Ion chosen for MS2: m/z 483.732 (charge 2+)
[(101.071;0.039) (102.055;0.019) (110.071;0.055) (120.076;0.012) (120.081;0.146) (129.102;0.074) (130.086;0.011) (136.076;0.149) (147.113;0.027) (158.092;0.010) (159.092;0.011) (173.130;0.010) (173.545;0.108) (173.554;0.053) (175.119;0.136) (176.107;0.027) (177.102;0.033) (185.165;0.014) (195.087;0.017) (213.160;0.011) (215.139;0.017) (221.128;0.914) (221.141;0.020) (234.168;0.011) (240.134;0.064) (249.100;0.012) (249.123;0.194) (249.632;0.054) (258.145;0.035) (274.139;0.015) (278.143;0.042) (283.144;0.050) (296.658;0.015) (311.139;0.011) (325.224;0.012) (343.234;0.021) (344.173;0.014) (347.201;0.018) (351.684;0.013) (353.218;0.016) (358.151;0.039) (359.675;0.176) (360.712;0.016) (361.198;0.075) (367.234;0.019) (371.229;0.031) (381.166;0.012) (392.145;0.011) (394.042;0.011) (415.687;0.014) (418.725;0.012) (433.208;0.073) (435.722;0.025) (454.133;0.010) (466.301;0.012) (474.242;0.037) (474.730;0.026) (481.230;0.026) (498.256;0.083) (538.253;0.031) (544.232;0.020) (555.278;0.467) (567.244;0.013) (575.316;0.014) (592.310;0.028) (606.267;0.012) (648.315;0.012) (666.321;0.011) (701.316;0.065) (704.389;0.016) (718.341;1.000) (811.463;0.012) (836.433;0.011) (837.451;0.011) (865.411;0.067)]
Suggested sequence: TFYGHWR
Estimated confidence: very high, 99%
Modified residues: none
Molecular formula: C47H59N13O10
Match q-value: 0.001
Source protein: Cis-aconitate decarboxylase (Acod1, P54987)
Protein positions: 405-411
Taxon: Mus musculus
Neutral mass: 965.449 Da
Peptide ends: one end was not made by the enzyme
Matched peaks: y1 (175.119); y2 (361.198); y3 (498.256); y4 (555.278); y4²⁺ (278.143); y5 (718.341); y5²⁺ (359.675); y6 (865.411); y6²⁺ (433.208); b2 (249.123); b5 (606.267); y1-NH3 (158.092); y2-NH3 (344.173); y3-NH3 (481.230); y4-NH3 (538.253); y5-NH3 (701.316); a2 (221.128); precursor-H2O²⁺ (474.730); internal GH (195.087); internal FY-CO (283.144); internal FY (311.139); internal YGH (358.151); internal GHW (381.166); internal YGHW (544.232); imm. H (110.071); imm. F (120.081); imm. Y (136.076); imm. W (159.092)

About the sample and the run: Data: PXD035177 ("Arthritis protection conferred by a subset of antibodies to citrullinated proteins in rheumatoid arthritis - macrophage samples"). The sample derives from Mus musculus. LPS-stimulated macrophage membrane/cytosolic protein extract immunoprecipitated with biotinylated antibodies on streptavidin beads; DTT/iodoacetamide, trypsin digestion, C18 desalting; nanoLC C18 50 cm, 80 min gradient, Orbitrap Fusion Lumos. Proteins were proteolysed with trypsin. The measurements used Orbitrap Fusion Lumos as the mass spectrometer and HCD for fragmentation.